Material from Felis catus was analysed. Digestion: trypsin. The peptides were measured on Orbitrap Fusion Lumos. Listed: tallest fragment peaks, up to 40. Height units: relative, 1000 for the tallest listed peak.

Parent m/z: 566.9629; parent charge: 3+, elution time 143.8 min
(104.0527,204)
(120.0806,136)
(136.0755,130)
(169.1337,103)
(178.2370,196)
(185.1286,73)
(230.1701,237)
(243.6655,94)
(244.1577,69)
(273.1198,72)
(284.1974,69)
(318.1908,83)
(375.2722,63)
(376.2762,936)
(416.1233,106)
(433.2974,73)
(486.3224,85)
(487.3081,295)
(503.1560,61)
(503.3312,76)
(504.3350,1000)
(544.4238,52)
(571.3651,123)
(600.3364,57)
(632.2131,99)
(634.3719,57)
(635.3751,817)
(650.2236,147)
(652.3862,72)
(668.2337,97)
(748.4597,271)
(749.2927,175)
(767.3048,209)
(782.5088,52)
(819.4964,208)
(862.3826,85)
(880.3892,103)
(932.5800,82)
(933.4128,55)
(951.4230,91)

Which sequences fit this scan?
  ESGC[Carbamidomethyl]SFVLALMQK[TMT6plex] [99%]

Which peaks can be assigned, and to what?
y1: 376.28
y2: 504.34
y3: 635.38
y3 2+: 318.19
y4: 748.46
y5: 819.50
y6: 932.58
b6: 668.23
b7: 767.30
b8: 880.39
b9: 951.42
y2-H2O: 486.32
y2-NH3: 487.31
y2-NH3 2+: 244.16
b4-H2O: 416.12
b5-H2O: 503.16
b6-H2O: 650.22
b7-H2O: 749.29
b8-H2O: 862.38
b9-H2O: 933.41
LA internal: 185.13
VLA internal: 284.20
imm(M): 104.05
imm(F): 120.08
tag ion: 230.17

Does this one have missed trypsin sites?
Missed sites: 0.

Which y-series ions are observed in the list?
y1, y2, y3, y4, y5 and y6.

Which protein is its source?
Calpain-1 catalytic subunit (IARS1, A0ABI7ZY33), residues 502 to 514.

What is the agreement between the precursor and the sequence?
m/z calculated: 566.9634. Resulting error: -0.9 ppm.